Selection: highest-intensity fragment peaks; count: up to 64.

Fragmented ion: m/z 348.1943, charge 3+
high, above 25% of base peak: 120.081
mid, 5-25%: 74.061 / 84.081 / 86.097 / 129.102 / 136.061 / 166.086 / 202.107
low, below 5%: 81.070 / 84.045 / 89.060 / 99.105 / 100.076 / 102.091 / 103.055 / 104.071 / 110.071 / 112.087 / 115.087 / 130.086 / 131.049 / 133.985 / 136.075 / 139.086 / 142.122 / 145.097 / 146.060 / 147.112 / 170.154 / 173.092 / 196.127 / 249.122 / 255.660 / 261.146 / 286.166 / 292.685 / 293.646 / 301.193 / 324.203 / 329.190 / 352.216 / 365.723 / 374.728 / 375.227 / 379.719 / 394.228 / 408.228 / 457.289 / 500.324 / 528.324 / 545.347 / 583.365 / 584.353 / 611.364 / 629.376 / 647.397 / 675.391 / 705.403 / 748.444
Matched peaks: 74.061 is imm. T; 84.081 is imm. K-17; 112.087 is imm. R-17; 120.081 is imm. F; 145.097 is a2; 166.086 is y1; 173.092 is b2; 249.122 is y2-18; 255.660 is b5-18^2; 329.190 is b3; 379.719 is b7-18^2; 457.289 is b4; 528.324 is b5; 647.397 is a6; 675.391 is b6
Best candidate: ATRKAFTTF [very high, 99%]
PTMs: none
Chemical formula: C48H75N13O13
Mass error: +0.3 ppm
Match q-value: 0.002

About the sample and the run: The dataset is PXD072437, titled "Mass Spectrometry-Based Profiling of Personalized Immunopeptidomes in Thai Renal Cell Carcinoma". The sample is from Homo sapiens. Sample preparation did not include digestion with a protease. Analysis was carried out on Q Exactive HF.